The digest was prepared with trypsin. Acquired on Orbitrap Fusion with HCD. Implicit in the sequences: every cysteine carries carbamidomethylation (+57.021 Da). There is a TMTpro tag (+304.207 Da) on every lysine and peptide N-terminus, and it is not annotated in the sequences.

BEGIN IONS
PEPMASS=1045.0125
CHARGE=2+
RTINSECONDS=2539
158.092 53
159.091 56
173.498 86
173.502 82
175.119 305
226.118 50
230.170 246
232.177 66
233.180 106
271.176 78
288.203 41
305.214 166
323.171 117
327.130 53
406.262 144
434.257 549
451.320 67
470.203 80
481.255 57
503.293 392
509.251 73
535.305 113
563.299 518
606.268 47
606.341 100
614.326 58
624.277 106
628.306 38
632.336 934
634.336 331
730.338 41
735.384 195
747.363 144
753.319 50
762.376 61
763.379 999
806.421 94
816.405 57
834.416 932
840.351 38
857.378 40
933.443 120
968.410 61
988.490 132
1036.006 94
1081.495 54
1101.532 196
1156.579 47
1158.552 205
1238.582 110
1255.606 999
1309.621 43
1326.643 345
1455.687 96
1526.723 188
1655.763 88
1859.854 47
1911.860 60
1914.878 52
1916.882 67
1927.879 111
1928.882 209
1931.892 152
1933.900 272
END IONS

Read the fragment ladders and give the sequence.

Given a precursor m/z of 1045.0125 and a charge of 2+, the neutral mass equals 2088.010 Da.

y-ion series, C-terminus onward, starting at 19.018 (water plus a proton):
y1 175.119: +156.101 = R
y2 288.203: +113.084 = L/I
y4 503.293: +215.090 = tentatively N + T, or Q + S, order unknown
y5 632.336: +129.043 = E
y6 747.363: +115.027 = D
y7 933.443: +186.080 = W
y9 1101.532: +168.089 = tentatively A + P, order unknown
y10 1158.552: +57.020 = G
y11 1255.606: +97.054 = P
y12 1326.643: +71.037 = A
y13 1455.687: +129.044 = E
y14 1526.723: +71.036 = A
y15 1655.763: +129.040 = E
Subtract the last y ion from the whole peptide (MH+): 433.25 = E with the terminal +304.21

b series | from N-terminus | start H+ (1.007):
b1 434.257: +433.250 = E with the terminal +304.21
b2 563.299: +129.042 = E
b3 634.336: +71.037 = A
b4 763.379: +129.043 = E
b5 834.416: +71.037 = A
b7 988.490: +154.074 = tentatively G + P, order unknown
b9 1156.579: +168.089 = tentatively A + P, order unknown

Combined: EEAEAPG[gap 168.089]WDE[gap 215.090]LR. These steps give only the mass of each gap. L stands for leucine or isoleucine, which have the same mass.

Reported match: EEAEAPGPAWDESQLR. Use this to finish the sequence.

Gap 168.089 -> PA (168.090)
Gap 215.090 -> SQ (215.091)
Total: 2088.008 Da calculated, 2088.010 Da from the precursor.

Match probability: 0.99
Fragment assignments: 158.092 (y1-NH3) | 159.091 (imm W) | 175.119 (y1) | 226.118 (int. APG) | 271.176 (y2-NH3) | 288.203 (y2) | 305.214 (tag ion) | 323.171 (int. APGP) | 406.262 (a1) | 434.257 (b1) | 470.203 (int. PAWD) | 503.293 (y4) | 509.251 (int. PGPAW) | 535.305 (a2) | 563.299 (b2) | 606.341 (a3) | 614.326 (y5-H2O) | 624.277 (int. PGPAWD) | 628.306 (y11 2+) | 632.336 (y5) | 634.336 (b3) | 730.338 (y6-NH3) | 735.384 (a4) | 747.363 (y6) | 763.379 (b4) | 806.421 (a5) | 816.405 (b5-H2O) | 834.416 (b5) | 933.443 (y7) | 988.490 (b7) | 1036.006 (precursor-H2O 2+) | 1101.532 (y9) | 1156.579 (b9) | 1158.552 (y10) | 1238.582 (y11-NH3) | 1255.606 (y11) | 1309.621 (y12-NH3) | 1326.643 (y12) | 1455.687 (y13) | 1526.723 (y14) | 1655.763 (y15)